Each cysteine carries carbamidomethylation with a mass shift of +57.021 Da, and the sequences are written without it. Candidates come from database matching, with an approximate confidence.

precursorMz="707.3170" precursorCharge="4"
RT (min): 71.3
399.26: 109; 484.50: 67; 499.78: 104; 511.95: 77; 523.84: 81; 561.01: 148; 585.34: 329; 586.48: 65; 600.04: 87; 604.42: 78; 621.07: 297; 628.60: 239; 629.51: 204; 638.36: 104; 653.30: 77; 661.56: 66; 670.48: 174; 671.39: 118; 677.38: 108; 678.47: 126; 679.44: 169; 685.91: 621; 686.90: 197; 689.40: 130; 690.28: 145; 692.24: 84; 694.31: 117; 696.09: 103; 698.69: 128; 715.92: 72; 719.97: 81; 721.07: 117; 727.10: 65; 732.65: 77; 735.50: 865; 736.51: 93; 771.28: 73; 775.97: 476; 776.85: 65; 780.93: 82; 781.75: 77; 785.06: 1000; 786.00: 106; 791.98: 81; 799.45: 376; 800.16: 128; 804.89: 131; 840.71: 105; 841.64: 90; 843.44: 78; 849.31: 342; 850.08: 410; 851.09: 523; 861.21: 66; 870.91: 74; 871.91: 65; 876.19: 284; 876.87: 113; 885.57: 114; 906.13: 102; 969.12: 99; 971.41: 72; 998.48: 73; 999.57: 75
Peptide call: EATEAYEEALEVVNSFHNWGESHR plus a sodium ion in place of a proton (+21.982 Da), site not determined
How sure: 90%
From protein: Tetratricopeptide repeat (Tb06.4F7.470, Q585Z1)
Protein positions: 228-251
Species: Trypanosoma brucei
Observed mass: 2825.239 Da
Labelled peaks:
399.26: 109 [y3]; 484.50: 67 [unknown]; 499.78: 104 [unknown]; 511.95: 77 [y8(2+)]; 523.84: 81 [unknown]; 561.01: 148 [unknown]; 585.34: 329 [y5]; 586.48: 65 [y5 M+1]; 600.04: 87 [unknown]; 604.42: 78 [unknown]; 621.07: 297 [unknown]; 628.60: 239 [unknown]; 629.51: 204 [unknown]; 638.36: 104 [unknown]; 653.30: 77 [unknown]; 661.56: 66 [unknown]; 670.48: 174 [b12-H2O(2+)]; 671.39: 118 [unknown]; 677.38: 108 [unknown]; 678.47: 126 [unknown]; 679.44: 169 [b12(2+)]; 685.91: 621 [y11(2+)]; 686.90: 197 [unknown]; 689.40: 130 [unknown]; 690.28: 145 [unknown]; 692.24: 84 [unknown]; 694.31: 117 [unknown]; 696.09: 103 [unknown]; 698.69: 128 [unknown]; 715.92: 72 [unknown]; 719.97: 81 [b13-H2O(2+)]; 721.07: 117 [unknown]; 727.10: 65 [unknown]; 732.65: 77 [unknown]; 735.50: 865 [y12(2+)]; 736.51: 93 [unknown]; 771.28: 73 [y6]; 775.97: 476 [unknown]; 776.85: 65 [unknown]; 780.93: 82 [unknown]; 781.75: 77 [unknown]; 785.06: 1000 [y13(2+)]; 786.00: 106 [unknown]; 791.98: 81 [unknown]; 799.45: 376 [unknown]; 800.16: 128 [unknown]; 804.89: 131 [unknown]; 840.71: 105 [unknown]; 841.64: 90 [unknown]; 843.44: 78 [unknown]; 849.31: 342 [y14(2+)]; 850.08: 410 [unknown]; 851.09: 523 [unknown]; 861.21: 66 [unknown]; 870.91: 74 [unknown]; 871.91: 65 [unknown]; 876.19: 284 [unknown]; 876.87: 113 [unknown]; 885.57: 114 [y7]; 906.13: 102 [y15(2+)]; 969.12: 99 [unknown]; 971.41: 72 [b17(2+)]; 998.48: 73 [b9-H2O]; 999.57: 75 [unknown]

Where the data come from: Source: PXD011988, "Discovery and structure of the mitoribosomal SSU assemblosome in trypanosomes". Sample from Trypanosoma brucei brucei TREU927. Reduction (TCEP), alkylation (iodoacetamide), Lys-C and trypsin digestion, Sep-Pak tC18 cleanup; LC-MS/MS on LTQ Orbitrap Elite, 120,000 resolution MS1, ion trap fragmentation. The sample: strain: TREU927; material: affinity-purified mitoribosomal small subunit assembly intermediate. Proteins were cut into peptides with trypsin. Acquisition instrument: LTQ Orbitrap Elite. Low-resolution MS/MS; allow 0.5 m/z on fragment masses.